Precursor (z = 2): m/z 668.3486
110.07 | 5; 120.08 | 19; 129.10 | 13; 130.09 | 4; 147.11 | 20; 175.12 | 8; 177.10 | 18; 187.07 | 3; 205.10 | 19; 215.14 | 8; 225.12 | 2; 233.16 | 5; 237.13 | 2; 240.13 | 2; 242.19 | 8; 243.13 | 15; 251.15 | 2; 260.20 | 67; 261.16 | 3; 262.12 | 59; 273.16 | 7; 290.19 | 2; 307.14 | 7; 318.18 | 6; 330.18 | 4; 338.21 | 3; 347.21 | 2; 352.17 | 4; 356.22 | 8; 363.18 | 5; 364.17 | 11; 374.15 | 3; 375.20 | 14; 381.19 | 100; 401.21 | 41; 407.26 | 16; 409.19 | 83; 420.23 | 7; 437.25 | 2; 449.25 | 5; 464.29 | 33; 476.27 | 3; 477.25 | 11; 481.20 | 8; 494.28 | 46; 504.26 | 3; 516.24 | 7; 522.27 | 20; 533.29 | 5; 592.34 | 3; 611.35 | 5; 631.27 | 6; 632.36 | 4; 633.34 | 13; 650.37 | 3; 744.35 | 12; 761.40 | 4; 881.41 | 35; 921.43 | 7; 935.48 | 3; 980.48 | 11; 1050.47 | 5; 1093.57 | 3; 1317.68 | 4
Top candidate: ELLVHLDDPER
Match confidence: almost certain, 99%
Modified residues: none; Formula: C58H94N16O20; Precursor error: -0.3 ppm; Intensity explained: 22%; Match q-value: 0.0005; Measured neutral mass: 1334.683 Da; Order not fixed by the main ion series: E1-L2, P9-E10
Fragment annotation: 175.12 is y1 | 401.21 is y3 | 516.24 is y4 | 631.27 is y5 | 744.35 is y6 | 881.41 is y7 | 980.48 is y8 | 1093.57 is y9 | 243.13 is b2 | 356.22 is b3 | 592.34 is b5 | 935.48 is b8 | 364.17 is y6-NH3(2+) | 225.12 is b2-H2O | 338.21 is b3-H2O | 215.14 is a2 | 481.20 is internal HLDD | 110.07 is imm H

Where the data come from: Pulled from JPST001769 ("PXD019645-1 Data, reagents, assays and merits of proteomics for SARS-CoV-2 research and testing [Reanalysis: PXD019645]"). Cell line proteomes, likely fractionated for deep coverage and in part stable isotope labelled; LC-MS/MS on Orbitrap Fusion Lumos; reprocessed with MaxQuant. The protease used was trypsin. Note that the instrument was Orbitrap Fusion Lumos.